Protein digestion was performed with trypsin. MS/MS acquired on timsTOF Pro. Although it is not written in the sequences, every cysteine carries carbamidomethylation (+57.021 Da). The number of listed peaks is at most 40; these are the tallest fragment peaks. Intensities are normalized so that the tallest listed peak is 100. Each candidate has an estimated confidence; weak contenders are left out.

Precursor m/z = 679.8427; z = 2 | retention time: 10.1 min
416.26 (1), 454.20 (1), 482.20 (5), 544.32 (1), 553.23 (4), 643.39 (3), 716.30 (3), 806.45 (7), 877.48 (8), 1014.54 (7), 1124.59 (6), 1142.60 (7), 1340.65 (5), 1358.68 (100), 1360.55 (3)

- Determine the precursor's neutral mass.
  It is 1357.671 Da, since (m/z − 1.00728) × 2 gives that value.

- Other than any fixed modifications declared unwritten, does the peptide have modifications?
  None to report.

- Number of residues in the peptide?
  Its length is 11 residues.

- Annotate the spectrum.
  1358.68 [parent], 877.48 [y7], 1014.54 [y8], 806.45 [y6], 1142.60 [y9], 482.20 [b4], 553.23 [b5], 643.39 [y5], 716.30 [b6], 544.32 [y4], 416.26 [y3]

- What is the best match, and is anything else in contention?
  1. TDQHAYVQQLR [almost certain, 99%]